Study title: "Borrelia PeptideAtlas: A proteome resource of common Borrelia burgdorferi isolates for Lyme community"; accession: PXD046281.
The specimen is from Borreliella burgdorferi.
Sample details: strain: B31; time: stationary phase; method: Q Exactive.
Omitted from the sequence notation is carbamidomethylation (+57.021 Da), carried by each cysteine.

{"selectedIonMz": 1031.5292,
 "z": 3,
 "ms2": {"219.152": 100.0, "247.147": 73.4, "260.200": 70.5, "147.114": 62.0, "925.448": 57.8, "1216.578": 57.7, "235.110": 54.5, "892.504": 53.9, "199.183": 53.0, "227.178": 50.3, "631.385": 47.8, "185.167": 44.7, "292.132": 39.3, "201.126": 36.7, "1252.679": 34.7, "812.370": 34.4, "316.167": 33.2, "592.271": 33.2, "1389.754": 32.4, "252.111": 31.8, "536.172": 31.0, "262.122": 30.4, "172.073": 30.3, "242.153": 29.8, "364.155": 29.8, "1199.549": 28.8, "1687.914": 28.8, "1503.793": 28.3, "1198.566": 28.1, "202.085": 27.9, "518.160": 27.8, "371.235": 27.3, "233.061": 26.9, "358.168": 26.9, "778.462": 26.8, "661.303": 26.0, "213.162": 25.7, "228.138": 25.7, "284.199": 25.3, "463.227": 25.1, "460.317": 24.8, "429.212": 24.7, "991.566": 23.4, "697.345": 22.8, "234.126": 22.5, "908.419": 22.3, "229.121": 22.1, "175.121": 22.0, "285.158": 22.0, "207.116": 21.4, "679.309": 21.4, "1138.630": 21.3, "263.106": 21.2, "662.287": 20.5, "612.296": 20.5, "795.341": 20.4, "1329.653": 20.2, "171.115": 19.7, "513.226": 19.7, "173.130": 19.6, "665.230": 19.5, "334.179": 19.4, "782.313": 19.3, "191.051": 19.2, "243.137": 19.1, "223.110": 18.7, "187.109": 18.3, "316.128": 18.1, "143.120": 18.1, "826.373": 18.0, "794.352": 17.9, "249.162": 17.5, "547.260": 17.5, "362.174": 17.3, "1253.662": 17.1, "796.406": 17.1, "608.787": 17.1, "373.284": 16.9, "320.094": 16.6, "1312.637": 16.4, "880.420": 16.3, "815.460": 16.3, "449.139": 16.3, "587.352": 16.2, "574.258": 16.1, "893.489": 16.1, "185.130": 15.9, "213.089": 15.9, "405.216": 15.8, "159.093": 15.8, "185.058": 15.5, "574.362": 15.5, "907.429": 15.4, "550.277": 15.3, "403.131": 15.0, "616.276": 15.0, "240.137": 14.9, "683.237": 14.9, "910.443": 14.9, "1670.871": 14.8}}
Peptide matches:
1) AGLLLVSCETDFVALNHNFVNFGNSLIK (0.99)
Mods: only the fixed ones
Theoretical neutral mass: 3091.5801 Da
Mass error: -4.6 ppm
Share of listed intensity explained: 25%
Observed mass: 3091.566 Da
Order not shown by the fragments: A1-L3, L4-V13, A14-L15
Fragment ions:
y1+ 147.11
b3+ 242.15
y2+ 260.20
internal-GLL 284.20
internal-DFV 362.17
internal-TDF 364.16
y3+ 373.28
y4+ 460.32
internal-TDFV 463.23
internal-NHNF 513.23
y5+ 574.36
y6+ 631.39
y7+ 778.46
y8+ 892.50
y9+ 991.57
y10+ 1138.63
y11+ 1252.68
y11+ M+1 1253.66
y12+ 1389.75
y13+ 1503.79
y15-NH3+ 1670.87
y15+ 1687.91